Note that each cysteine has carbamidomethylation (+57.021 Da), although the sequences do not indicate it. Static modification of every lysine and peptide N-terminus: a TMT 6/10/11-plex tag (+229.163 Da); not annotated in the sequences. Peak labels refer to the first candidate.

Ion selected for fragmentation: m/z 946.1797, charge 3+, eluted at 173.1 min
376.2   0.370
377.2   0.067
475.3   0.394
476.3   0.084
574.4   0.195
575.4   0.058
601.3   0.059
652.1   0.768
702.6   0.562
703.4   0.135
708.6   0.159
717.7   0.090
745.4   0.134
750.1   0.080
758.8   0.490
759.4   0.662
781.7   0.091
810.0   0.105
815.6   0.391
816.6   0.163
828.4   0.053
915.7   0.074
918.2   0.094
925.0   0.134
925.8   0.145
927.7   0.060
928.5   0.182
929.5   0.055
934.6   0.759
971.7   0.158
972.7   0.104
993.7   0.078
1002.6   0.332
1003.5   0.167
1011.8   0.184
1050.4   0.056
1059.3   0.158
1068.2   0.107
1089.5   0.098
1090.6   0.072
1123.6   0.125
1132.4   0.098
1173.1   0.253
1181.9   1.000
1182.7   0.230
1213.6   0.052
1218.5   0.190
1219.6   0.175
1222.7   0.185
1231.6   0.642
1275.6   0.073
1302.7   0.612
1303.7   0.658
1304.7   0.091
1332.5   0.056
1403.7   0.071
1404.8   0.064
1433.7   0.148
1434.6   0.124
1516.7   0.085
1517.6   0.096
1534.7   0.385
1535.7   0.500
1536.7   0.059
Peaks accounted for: 376.2 y(1), 475.3 y(2), 574.4 y(3), 815.6 y(5), 971.7 y(7), 1302.7 y(10), 652.1 y(10)++, 1403.7 y(11), 781.7 y(13)++, 810.0 y(14)++, 918.2 y(16)++, 745.4 b(4), 1089.5 b(8), 1218.5 b(9), 1275.6 b(10), 1332.5 b(11), 1433.7 b(12), 717.7 b(12)++, 1534.7 b(13), 1011.8 b(18)++, 1068.2 b(19)++, 1132.4 b(20)++, 1181.9 b(21)++, 1231.6 b(22)++, 708.6 b(12)-H2O++, 1516.7 b(13)-H2O, 758.8 b(13)-H2O++, 702.6 y(11)++ or y(4), 1002.6 b(18)-H2O++ or b(7), 377.2 y(1) isotope, 476.3 y(2) isotope, 575.4 y(3) isotope, 972.7 y(7) isotope, 1090.6 b(8) isotope, 1219.6 b(9) isotope, 1404.8 y(11) isotope, 1434.6 b(12) isotope, 1517.6 b(13)-H2O isotope
Sequence: IELCSGLSEGGTTPSM[Oxidation]GVLQVVK
Estimated confidence: 0.99
Modifications: oxidation on M16 | Intensity explained: 63% | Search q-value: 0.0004 | From protein: Copper homeostasis protein cutC homolog (CUTC, Q9NTM9) | Location: 49-71 | Taxon: Homo sapiens | Observed mass: 2835.517 Da

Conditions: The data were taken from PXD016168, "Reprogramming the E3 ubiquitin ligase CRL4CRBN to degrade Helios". Organism(s): Homo sapiens. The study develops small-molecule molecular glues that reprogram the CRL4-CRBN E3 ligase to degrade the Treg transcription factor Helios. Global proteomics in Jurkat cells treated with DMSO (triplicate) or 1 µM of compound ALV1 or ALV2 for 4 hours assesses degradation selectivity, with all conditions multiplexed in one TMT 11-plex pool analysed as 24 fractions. Experimental condition: run type: fraction series; strain: Jurkat; material: cells; health: T-cell acute lymphoblastic leukemia cell line; time: 4 hours; tmt channels: vehicle (DMSO) x3, ALV1 1 µM, ALV2 1 µM; fraction: 2. The proteins underwent trypsin digestion. Mass spectrometer Orbitrap Fusion Lumos, fragmentation CID. MS2 resolution: low (0.5 m/z tolerance).